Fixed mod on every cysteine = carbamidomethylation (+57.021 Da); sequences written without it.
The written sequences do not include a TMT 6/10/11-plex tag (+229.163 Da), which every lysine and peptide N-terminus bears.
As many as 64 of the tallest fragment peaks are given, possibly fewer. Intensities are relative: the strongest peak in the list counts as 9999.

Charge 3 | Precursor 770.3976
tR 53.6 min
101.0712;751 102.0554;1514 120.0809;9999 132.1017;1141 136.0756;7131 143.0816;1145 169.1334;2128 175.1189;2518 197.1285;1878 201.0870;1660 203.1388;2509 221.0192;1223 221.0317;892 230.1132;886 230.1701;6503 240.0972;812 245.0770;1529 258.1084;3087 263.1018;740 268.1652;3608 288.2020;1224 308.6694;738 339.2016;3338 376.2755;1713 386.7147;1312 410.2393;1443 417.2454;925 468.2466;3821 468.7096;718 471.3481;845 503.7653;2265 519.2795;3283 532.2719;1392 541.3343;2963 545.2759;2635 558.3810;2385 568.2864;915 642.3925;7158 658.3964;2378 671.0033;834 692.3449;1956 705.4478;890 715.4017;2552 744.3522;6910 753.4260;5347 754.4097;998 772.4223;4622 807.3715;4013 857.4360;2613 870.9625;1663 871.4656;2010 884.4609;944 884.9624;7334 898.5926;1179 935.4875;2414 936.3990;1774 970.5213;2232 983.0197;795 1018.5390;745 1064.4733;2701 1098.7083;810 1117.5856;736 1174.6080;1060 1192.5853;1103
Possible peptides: {"SAMPVGYAEGFLLPDDEIR": 0.99}
Calculated mass: 2308.1612 Da
Precursor mass error: +4.2 ppm
Share of listed intensity explained: 42%
Neutral mass: 2308.171 Da
Order not shown by the fragments: S1-M3, P4-V5, A8-E9, P14-D15
Annotated peaks: 175.1189 [y1]; 288.2020 [y2]; 417.2454 [y3]; 532.2719 [y4]; 744.3522 [y6]; 857.4360 [y7]; 970.5213 [y8]; 1117.5856 [y9]; 1174.6080 [y10]; 519.2795 [b3]; 715.4017 [b5]; 772.4223 [b6]; 935.4875 [b7]; 1192.5853 [b10]; 754.4097 [b6-18]; 240.0972 [internal AEG-18]; 258.1084 [internal AEG]; 102.0554 [imm E]; 120.0809 [imm F]; 136.0756 [imm Y]; 230.1701 [intact tag]

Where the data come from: Sample from Oceanidesulfovibrio marinus. Sample details: run type: fraction series; strain: CS1; material: cells. Proteins were subjected to digestion with trypsin. The mass spectrometer used was Q Exactive Plus, with HCD as the fragmentation method.